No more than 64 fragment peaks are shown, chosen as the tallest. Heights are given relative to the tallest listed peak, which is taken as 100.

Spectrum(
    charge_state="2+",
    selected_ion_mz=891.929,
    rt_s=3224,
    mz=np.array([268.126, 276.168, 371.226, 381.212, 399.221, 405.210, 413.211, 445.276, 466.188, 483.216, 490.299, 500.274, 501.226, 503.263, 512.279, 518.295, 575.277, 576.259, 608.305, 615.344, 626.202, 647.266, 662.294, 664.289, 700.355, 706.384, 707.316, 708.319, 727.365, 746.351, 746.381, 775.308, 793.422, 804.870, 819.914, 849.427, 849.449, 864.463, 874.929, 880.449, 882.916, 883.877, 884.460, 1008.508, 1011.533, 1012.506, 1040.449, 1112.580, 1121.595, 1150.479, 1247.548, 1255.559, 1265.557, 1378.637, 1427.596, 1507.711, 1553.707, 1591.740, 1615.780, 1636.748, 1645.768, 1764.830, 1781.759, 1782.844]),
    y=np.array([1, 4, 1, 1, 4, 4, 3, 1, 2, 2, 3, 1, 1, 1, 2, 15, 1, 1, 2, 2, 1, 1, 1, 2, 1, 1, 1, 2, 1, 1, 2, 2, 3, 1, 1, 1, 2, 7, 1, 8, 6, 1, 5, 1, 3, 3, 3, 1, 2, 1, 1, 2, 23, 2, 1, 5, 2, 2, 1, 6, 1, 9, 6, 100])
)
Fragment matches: 413.211 y3; 707.316 y5; 1040.449 y8; 1265.557 y10; 1378.637 y11; 276.168 b2; 405.210 b3; 518.295 b4; 615.344 b5; 1507.711 b12; 1636.748 b13; 1150.479 y9-18; 1247.548 y10-18; 490.299 a4; 882.916 prec-18^2; 1782.844 prec; 371.226 internal KEL
Assignment: FKELPQFADYMHEK (firm)
Modified residues: none; Molecular formula: C83H119N19O23S; Share of listed intensity explained: 64%; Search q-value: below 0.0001; Neutral mass: 1781.843 Da

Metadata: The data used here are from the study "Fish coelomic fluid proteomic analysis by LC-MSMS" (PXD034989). The digesting enzyme was trypsin. Which instrument? timsTOF Pro.